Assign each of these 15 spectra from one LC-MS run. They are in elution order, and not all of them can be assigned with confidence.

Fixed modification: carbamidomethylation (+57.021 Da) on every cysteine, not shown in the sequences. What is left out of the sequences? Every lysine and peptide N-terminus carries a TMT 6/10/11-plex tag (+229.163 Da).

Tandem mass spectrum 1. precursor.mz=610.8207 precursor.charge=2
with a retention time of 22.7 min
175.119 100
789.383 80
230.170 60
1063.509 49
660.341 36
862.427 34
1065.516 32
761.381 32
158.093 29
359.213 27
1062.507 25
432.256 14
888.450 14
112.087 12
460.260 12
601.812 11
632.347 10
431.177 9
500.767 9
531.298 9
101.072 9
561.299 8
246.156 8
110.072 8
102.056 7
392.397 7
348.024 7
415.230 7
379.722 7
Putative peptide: ETAEEVSAR, probability 99%
Fragment assignments:
175.119 100 = y1
789.383 80 = b5
230.170 60 = whole tag
1063.509 49 = unknown
660.341 36 = b4
862.427 34 = y8
1065.516 32 = unknown
761.381 32 = y7
158.093 29 = y1-NH3
359.213 27 = b1
1062.507 25 = unknown
432.256 14 = y4
888.450 14 = b6
112.087 12 = Imm-R-NH3
460.260 12 = b2
601.812 11 = prec-H2O^2+
632.347 10 = a4
431.177 9 = int TAEE
500.767 9 = unknown
531.298 9 = b3
101.072 9 = unknown
561.299 8 = y5
246.156 8 = y2
110.072 8 = unknown
102.056 7 = Imm-E
392.397 7 = unknown
348.024 7 = unknown
415.230 7 = y4-NH3
379.722 7 = unknown

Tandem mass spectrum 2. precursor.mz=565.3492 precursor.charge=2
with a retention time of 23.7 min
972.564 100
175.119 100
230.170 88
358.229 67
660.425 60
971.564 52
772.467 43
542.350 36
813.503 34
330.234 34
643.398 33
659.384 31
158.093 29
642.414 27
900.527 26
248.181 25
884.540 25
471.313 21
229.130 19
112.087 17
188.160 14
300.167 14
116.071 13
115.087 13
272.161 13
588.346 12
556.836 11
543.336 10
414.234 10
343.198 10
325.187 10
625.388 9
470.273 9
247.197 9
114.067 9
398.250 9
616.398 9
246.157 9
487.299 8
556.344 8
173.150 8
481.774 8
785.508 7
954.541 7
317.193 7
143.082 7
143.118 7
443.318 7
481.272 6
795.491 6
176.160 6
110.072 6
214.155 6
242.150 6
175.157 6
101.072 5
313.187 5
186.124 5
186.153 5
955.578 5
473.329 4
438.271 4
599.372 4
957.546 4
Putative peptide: unassigned

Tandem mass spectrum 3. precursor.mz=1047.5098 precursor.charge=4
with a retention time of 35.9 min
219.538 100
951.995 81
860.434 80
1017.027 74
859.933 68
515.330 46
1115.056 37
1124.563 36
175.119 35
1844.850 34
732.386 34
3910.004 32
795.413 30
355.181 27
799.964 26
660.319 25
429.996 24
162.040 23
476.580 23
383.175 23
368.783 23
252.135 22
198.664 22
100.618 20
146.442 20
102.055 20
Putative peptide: WEDTVEKDQELAQESPPGMAGVENEDEAELNLR, probability 60%
Fragment assignments:
219.538 100 = unknown
951.995 81 = b12^2+
860.434 80 = b5
1017.027 74 = unknown
859.933 68 = b10^2+
515.330 46 = y4
1115.056 37 = b15-H2O^2+
1124.563 36 = unknown
175.119 35 = y1
1844.850 34 = unknown
732.386 34 = unknown
3910.004 32 = unknown
795.413 30 = b9^2+
355.181 27 = unknown
799.964 26 = unknown
660.319 25 = b3
429.996 24 = unknown
162.040 23 = unknown
476.580 23 = unknown
383.175 23 = int PPGM
368.783 23 = unknown
252.135 22 = int PPG
198.664 22 = unknown
100.618 20 = unknown
146.442 20 = unknown
102.055 20 = Imm-E

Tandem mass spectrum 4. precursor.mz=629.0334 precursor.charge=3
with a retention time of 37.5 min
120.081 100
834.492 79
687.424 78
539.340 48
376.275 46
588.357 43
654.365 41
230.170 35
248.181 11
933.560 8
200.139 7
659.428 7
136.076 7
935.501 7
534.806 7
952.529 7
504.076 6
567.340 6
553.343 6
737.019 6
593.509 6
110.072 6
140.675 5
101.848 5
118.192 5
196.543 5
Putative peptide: LGSTVFVANLDYK, probability 99%
Fragment assignments:
120.081 100 = Imm-F
834.492 79 = b6
687.424 78 = b5
539.340 48 = y2
376.275 46 = y1
588.357 43 = b4
654.365 41 = y3
230.170 35 = whole tag
248.181 11 = unknown
933.560 8 = b7
200.139 7 = unknown
659.428 7 = a5
136.076 7 = Imm-Y
935.501 7 = y6-NH3
534.806 7 = unknown
952.529 7 = y6
504.076 6 = unknown
567.340 6 = unknown
553.343 6 = unknown
737.019 6 = unknown
593.509 6 = unknown
110.072 6 = unknown
140.675 5 = unknown
101.848 5 = unknown
118.192 5 = unknown
196.543 5 = unknown

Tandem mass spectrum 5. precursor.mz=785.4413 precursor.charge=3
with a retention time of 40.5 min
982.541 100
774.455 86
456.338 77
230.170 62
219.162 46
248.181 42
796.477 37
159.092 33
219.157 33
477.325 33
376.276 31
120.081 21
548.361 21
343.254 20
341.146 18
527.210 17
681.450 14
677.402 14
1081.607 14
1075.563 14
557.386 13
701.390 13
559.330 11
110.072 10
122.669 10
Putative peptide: IIPGADADVVVWDPEATK, probability 99%
Fragment assignments:
982.541 100 = b8
774.455 86 = y5
456.338 77 = b2
230.170 62 = whole tag
219.162 46 = unknown
248.181 42 = unknown
796.477 37 = b6
159.092 33 = Imm-W
219.157 33 = unknown
477.325 33 = y2
376.276 31 = y1
120.081 21 = unknown
548.361 21 = y3
343.254 20 = b1
341.146 18 = int PGAD
527.210 17 = int PGADAD
681.450 14 = b5
677.402 14 = y4
1081.607 14 = b9
1075.563 14 = y7
557.386 13 = unknown
701.390 13 = unknown
559.330 11 = unknown
110.072 10 = unknown
122.669 10 = unknown

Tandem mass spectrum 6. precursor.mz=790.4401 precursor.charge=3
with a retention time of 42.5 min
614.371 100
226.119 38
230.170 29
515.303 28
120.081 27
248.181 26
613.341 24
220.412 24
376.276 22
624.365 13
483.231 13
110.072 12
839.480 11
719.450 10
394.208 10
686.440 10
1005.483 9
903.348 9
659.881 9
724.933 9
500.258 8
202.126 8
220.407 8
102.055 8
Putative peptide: GLDVPQVSLIINYDLPNNR, probability 90%
Fragment assignments:
614.371 100 = b4
226.119 38 = int PQ
230.170 29 = whole tag
515.303 28 = b3
120.081 27 = unknown
248.181 26 = unknown
613.341 24 = y5
220.412 24 = unknown
376.276 22 = unknown
624.365 13 = unknown
483.231 13 = y4-NH3
110.072 12 = unknown
839.480 11 = b6
719.450 10 = unknown
394.208 10 = unknown
686.440 10 = unknown
1005.483 9 = y8
903.348 9 = unknown
659.881 9 = unknown
724.933 9 = unknown
500.258 8 = y4
202.126 8 = unknown
220.407 8 = unknown
102.055 8 = unknown

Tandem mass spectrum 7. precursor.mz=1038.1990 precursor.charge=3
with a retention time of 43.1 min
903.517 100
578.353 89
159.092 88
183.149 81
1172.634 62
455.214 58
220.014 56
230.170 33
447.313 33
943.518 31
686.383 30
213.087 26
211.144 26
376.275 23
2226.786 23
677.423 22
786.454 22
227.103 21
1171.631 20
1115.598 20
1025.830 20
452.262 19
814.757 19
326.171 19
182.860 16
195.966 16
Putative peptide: VWGNVGTVEWADPIEDPDPEVMAK, probability 90%
Fragment assignments:
903.517 100 = y6
578.353 89 = y3
159.092 88 = Imm-W
183.149 81 = int PI-CO
1172.634 62 = unknown
455.214 58 = int DPIE
220.014 56 = unknown
230.170 33 = whole tag
447.313 33 = y2
943.518 31 = b7
686.383 30 = b4
213.087 26 = int DP
211.144 26 = int PI
376.275 23 = y1
2226.786 23 = unknown
677.423 22 = y4
786.454 22 = unknown
227.103 21 = int PE
1171.631 20 = b9
1115.598 20 = y8
1025.830 20 = unknown
452.262 19 = y6^2+
814.757 19 = unknown
326.171 19 = int DPI
182.860 16 = unknown
195.966 16 = unknown

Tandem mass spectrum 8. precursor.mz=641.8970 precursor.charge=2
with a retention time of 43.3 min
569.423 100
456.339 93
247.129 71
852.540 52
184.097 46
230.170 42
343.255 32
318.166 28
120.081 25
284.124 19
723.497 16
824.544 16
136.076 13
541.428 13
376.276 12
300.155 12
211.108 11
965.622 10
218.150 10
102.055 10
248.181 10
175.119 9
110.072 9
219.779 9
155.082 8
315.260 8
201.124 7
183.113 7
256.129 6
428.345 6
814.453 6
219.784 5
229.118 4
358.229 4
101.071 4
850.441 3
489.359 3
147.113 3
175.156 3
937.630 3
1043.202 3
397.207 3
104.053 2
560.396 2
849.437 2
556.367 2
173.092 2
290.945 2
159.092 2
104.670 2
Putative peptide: unassigned

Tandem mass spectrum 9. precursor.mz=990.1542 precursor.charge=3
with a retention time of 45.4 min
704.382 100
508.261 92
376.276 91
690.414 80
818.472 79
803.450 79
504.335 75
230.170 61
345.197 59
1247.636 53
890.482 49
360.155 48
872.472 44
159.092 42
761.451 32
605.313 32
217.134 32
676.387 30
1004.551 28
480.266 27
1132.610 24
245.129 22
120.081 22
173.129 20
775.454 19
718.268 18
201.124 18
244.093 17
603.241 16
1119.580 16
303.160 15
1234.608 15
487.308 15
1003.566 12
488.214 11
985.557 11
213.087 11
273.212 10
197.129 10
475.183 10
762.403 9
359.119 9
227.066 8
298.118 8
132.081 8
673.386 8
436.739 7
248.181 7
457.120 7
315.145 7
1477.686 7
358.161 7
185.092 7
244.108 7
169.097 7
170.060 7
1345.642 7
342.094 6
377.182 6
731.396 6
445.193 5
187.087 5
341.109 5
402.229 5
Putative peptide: DYPVVSIEDPFDQDDWGAWQK, probability 99%
Fragment assignments:
704.382 100 = b4
508.261 92 = b2
376.276 91 = y1
690.414 80 = y3
818.472 79 = y5
803.450 79 = b5
504.335 75 = y2
230.170 61 = whole tag
345.197 59 = b1
1247.636 53 = b9
890.482 49 = b6
360.155 48 = int DPF
872.472 44 = b6-H2O
159.092 42 = Imm-W
761.451 32 = y4
605.313 32 = b3
217.134 32 = int PF-CO
676.387 30 = a4
1004.551 28 = y6
480.266 27 = a2
1132.610 24 = b8
245.129 22 = int PF
120.081 22 = Imm-F
173.129 20 = int SI-CO
775.454 19 = a5
718.268 18 = int PFDQDD
201.124 18 = int SI
244.093 17 = int DQ
603.241 16 = int PFDQD
1119.580 16 = y7
303.160 15 = unknown
1234.608 15 = y8
487.308 15 = y2-NH3
1003.566 12 = b7
488.214 11 = int PFDQ
985.557 11 = b7-H2O
213.087 11 = int DP
273.212 10 = unknown
197.129 10 = int PV
475.183 10 = int DPFD
762.403 9 = unknown
359.119 9 = int DQD
227.066 8 = unknown
298.118 8 = unknown
132.081 8 = unknown
673.386 8 = y3-NH3
436.739 7 = unknown
248.181 7 = unknown
457.120 7 = unknown
315.145 7 = int WQ
1477.686 7 = y10
358.161 7 = int IED
185.092 7 = int DP-CO
244.108 7 = int WG
169.097 7 = unknown
170.060 7 = unknown
1345.642 7 = y9-NH3
342.094 6 = unknown
377.182 6 = unknown
731.396 6 = unknown
445.193 5 = int SIED
187.087 5 = unknown
341.109 5 = unknown
402.229 5 = unknown

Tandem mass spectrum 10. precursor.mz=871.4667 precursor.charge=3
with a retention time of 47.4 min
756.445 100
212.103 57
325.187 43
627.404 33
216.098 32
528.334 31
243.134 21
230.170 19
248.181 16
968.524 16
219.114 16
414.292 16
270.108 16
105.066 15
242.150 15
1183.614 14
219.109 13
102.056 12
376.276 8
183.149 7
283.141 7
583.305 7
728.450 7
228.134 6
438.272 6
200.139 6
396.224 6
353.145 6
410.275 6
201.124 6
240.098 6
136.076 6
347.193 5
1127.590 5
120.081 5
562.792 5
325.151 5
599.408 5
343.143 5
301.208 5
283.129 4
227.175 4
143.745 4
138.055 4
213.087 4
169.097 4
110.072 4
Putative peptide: ALNVEPDGTGLTCSLAPNIISQL, probability 90%
Fragment assignments:
756.445 100 = b5
212.103 57 = unknown
325.187 43 = int PNI
627.404 33 = b4
216.098 32 = int GTG
528.334 31 = b3
243.134 21 = y2-NH3
230.170 19 = whole tag
248.181 16 = unknown
968.524 16 = b7
219.114 16 = unknown
414.292 16 = b2
270.108 16 = int PDG
105.066 15 = unknown
242.150 15 = y2-H2O
1183.614 14 = b10
219.109 13 = unknown
102.056 12 = Imm-E
376.276 8 = unknown
183.149 7 = unknown
283.141 7 = int APN
583.305 7 = unknown
728.450 7 = a5
228.134 6 = unknown
438.272 6 = int PNII
200.139 6 = unknown
396.224 6 = int LAPN
353.145 6 = unknown
410.275 6 = unknown
201.124 6 = unknown
240.098 6 = unknown
136.076 6 = unknown
347.193 5 = y3
1127.590 5 = unknown
120.081 5 = unknown
562.792 5 = unknown
325.151 5 = unknown
599.408 5 = a4
343.143 5 = unknown
301.208 5 = b1
283.129 4 = unknown
227.175 4 = unknown
143.745 4 = unknown
138.055 4 = unknown
213.087 4 = unknown
169.097 4 = unknown
110.072 4 = unknown

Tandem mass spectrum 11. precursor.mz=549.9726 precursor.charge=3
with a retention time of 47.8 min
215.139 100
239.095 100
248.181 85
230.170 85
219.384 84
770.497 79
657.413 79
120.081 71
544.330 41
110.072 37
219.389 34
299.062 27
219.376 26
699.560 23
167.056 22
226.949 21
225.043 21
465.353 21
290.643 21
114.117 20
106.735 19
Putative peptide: LGGSLIVAFEGCPV, probability 90%
Fragment assignments:
215.139 100 = y2
239.095 100 = unknown
248.181 85 = unknown
230.170 85 = whole tag
219.384 84 = unknown
770.497 79 = b6
657.413 79 = b5
120.081 71 = Imm-F
544.330 41 = b4
110.072 37 = unknown
219.389 34 = unknown
299.062 27 = unknown
219.376 26 = unknown
699.560 23 = unknown
167.056 22 = unknown
226.949 21 = unknown
225.043 21 = unknown
465.353 21 = unknown
290.643 21 = unknown
114.117 20 = unknown
106.735 19 = unknown

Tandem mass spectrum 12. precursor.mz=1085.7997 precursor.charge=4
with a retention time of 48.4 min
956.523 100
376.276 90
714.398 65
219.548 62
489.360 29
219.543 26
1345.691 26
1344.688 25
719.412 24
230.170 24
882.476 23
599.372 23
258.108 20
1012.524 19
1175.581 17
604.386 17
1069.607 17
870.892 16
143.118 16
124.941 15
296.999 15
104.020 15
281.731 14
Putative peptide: QIQDLELSSVEVDPCGDAQAAAEGAVLGLYEYDDLK, probability 90%
Fragment assignments:
956.523 100 = b6
376.276 90 = y1
714.398 65 = b4
219.548 62 = unknown
489.360 29 = y2
219.543 26 = unknown
1345.691 26 = y9 isotope
1344.688 25 = y9
719.412 24 = y4
230.170 24 = whole tag
882.476 23 = y5
599.372 23 = b3
258.108 20 = int AEG
1012.524 19 = unknown
1175.581 17 = unknown
604.386 17 = y3
1069.607 17 = b7
870.892 16 = unknown
143.118 16 = unknown
124.941 15 = unknown
296.999 15 = unknown
104.020 15 = unknown
281.731 14 = unknown

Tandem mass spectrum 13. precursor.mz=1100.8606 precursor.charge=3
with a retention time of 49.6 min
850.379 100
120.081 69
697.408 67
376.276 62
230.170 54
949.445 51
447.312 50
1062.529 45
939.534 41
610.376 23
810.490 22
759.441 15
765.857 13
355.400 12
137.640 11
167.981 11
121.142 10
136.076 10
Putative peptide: FDENDVITCFANFESDEVELSYAK, probability 90%
Fragment assignments:
850.379 100 = b5
120.081 69 = Imm-F
697.408 67 = y4
376.276 62 = y1
230.170 54 = whole tag
949.445 51 = b6
447.312 50 = y2
1062.529 45 = b7
939.534 41 = y6
610.376 23 = y3
810.490 22 = y5
759.441 15 = unknown
765.857 13 = unknown
355.400 12 = unknown
137.640 11 = unknown
167.981 11 = unknown
121.142 10 = unknown
136.076 10 = Imm-Y

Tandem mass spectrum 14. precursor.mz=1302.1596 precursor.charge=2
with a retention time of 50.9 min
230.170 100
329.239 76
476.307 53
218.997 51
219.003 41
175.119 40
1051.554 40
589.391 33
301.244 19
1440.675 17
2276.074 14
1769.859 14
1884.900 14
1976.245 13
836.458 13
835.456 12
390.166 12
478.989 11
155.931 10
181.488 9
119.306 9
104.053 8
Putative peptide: VFIMDSCDELIPEYLNFIR, probability 90%
Fragment assignments:
230.170 100 = whole tag
329.239 76 = b1
476.307 53 = b2
218.997 51 = unknown
219.003 41 = unknown
175.119 40 = y1
1051.554 40 = y8
589.391 33 = b3
301.244 19 = a1
1440.675 17 = unknown
2276.074 14 = unknown
1769.859 14 = unknown
1884.900 14 = unknown
1976.245 13 = unknown
836.458 13 = b5 isotope
835.456 12 = b5
390.166 12 = int PEY
478.989 11 = unknown
155.931 10 = unknown
181.488 9 = unknown
119.306 9 = unknown
104.053 8 = Imm-M

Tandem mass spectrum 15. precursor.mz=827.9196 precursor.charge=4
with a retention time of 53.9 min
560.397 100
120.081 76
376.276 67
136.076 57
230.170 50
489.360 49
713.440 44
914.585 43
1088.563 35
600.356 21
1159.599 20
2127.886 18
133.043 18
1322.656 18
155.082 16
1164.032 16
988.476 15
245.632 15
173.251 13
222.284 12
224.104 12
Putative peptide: IEQLCSGAAYCQFMDMLFPGSIALK, probability 90%
Fragment assignments:
560.397 100 = y3
120.081 76 = Imm-F
376.276 67 = y1
136.076 57 = Imm-Y
230.170 50 = whole tag
489.360 49 = y2
713.440 44 = b4
914.585 43 = y7
1088.563 35 = b8
600.356 21 = b3
1159.599 20 = b9
2127.886 18 = unknown
133.043 18 = Imm-C(cam)
1322.656 18 = b10
155.082 16 = int PG
1164.032 16 = unknown
988.476 15 = unknown
245.632 15 = unknown
173.251 13 = unknown
222.284 12 = unknown
224.104 12 = unknown

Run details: The origin of the sample is Homo sapiens. Proteins were digested with trypsin. Ions fragmented via HCD.